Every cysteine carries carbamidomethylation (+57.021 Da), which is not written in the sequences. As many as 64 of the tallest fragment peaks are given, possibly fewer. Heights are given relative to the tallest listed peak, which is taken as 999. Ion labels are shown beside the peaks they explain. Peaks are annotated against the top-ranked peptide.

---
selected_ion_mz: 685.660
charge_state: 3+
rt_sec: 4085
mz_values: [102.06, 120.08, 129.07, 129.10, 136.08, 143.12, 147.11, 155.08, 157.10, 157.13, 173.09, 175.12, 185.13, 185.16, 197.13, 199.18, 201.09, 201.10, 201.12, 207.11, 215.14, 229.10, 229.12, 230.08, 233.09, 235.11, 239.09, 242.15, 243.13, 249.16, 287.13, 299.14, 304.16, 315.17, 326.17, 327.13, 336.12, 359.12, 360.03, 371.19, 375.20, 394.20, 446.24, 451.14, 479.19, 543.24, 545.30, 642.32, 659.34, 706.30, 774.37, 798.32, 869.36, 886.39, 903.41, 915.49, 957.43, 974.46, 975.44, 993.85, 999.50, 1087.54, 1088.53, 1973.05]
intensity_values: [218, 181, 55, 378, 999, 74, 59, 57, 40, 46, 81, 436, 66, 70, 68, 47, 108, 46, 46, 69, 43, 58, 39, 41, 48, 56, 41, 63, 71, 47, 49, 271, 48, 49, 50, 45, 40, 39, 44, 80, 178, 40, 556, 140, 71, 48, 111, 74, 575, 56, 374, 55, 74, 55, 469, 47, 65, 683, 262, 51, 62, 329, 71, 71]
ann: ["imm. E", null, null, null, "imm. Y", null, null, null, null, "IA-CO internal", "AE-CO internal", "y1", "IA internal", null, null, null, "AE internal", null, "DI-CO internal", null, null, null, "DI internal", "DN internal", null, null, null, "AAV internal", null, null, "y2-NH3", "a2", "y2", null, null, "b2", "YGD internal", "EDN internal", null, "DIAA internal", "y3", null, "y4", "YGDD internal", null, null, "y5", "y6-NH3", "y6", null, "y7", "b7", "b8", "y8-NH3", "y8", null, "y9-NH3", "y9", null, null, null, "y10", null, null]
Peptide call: YYGDDIAAVIAEDNVAAER
Reliability: confident
Mods: none | Formula: C89H135N23O33 | Theoretical neutral mass: 2053.9593 Da | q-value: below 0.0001 | Protein match: Aldehyde oxidase/xanthine dehydrogenase a/b hammerhead domain-containing protein (HMPREF9195_01260, A0AA87TGM8) | Position in protein: 102-120 | Measured neutral mass: 2053.958 Da

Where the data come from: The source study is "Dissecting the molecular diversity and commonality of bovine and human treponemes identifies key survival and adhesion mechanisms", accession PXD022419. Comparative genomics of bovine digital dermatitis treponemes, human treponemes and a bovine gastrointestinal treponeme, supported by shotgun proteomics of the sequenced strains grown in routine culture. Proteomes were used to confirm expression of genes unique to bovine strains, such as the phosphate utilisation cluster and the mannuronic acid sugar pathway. Sample details: material: cell pellet. Proteins were digested with trypsin. Recorded on Q Exactive.